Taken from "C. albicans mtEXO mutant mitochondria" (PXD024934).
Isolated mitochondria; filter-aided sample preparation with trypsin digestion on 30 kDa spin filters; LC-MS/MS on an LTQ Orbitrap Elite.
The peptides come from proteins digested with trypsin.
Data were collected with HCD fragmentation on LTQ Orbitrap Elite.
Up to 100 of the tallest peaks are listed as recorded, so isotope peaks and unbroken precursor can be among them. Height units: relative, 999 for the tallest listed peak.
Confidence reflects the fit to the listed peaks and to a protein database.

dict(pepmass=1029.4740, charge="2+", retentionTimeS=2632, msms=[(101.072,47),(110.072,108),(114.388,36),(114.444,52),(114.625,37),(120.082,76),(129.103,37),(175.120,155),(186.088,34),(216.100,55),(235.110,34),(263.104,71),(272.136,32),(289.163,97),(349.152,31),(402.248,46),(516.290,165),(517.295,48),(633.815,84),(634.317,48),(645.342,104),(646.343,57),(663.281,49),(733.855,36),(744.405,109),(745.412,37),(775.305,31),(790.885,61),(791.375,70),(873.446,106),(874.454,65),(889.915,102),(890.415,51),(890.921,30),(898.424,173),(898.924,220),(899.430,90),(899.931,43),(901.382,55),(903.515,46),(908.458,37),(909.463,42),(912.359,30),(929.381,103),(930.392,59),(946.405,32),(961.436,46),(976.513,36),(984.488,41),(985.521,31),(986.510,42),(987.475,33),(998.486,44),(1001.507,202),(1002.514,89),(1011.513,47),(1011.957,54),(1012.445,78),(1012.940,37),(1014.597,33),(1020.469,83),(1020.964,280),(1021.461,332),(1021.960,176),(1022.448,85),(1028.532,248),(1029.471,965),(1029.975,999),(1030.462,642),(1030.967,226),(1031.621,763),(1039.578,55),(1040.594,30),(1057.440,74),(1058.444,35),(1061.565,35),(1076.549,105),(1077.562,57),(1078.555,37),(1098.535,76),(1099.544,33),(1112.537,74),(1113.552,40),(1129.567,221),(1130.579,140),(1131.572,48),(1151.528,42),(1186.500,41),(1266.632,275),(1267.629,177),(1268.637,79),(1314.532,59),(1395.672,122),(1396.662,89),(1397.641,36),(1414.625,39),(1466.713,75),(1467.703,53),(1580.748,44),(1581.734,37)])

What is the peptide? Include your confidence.
FDSQNAEHQQEVENLNR, 99%

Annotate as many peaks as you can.
101.072 -> immonium Q, 110.072 -> immonium H, 120.082 -> immonium F, 175.120 -> y1, 186.088 -> int(NA), 216.100 -> int(SQ), 235.110 -> a2, 263.104 -> b2, 272.136 -> y2-NH3, 289.163 -> y2, 402.248 -> y3, 516.290 -> y4, 517.295 -> y4 iso1, 633.815 -> y10²⁺, 634.317 -> y10²⁺ iso1, 645.342 -> y5, 646.343 -> y5 iso1, 663.281 -> b6, 733.855 -> y12²⁺, 744.405 -> y6, 745.412 -> y6 iso1, 775.305 -> b7-NH3, 790.885 -> y13²⁺, 873.446 -> y7, 874.454 -> y7 iso1, 889.915 -> y15-NH3²⁺, 890.415 -> y15-NH3²⁺ iso1, 890.921 -> y15-NH3²⁺ iso2, 898.424 -> y15²⁺, 898.924 -> y15²⁺ iso1, 899.430 -> y15²⁺ iso2, 899.931 -> y15²⁺ iso3, 901.382 -> a8, 912.359 -> b8-NH3, 929.381 -> b8, 930.392 -> b8 iso1, 984.488 -> y8-NH3, 1001.507 -> y8, 1002.514 -> y8 iso1, 1020.469 -> parent-H2O²⁺, 1020.964 -> parent-NH3²⁺, 1021.461 -> parent-NH3²⁺ iso1, 1021.960 -> parent-NH3²⁺ iso2, 1029.471 -> parent²⁺, 1029.975 -> parent²⁺ iso1, 1057.440 -> b9, 1058.444 -> b9 iso1, 1112.537 -> y9-NH3, 1129.567 -> y9, 1130.579 -> y9 iso1, 1131.572 -> y9 iso2, 1266.632 -> y10, 1267.629 -> y10 iso1, 1268.637 -> y10 iso2, 1314.532 -> b11, 1395.672 -> y11, 1466.713 -> y12, 1580.748 -> y13

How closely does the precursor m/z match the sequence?
Theory gives m/z 1029.4672; the error is then +6.6 ppm.

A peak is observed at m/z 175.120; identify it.
The ion y1 gives the peak at m/z 175.120; it corresponds to the last residue (R), charge 1+.

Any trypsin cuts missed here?
It has none.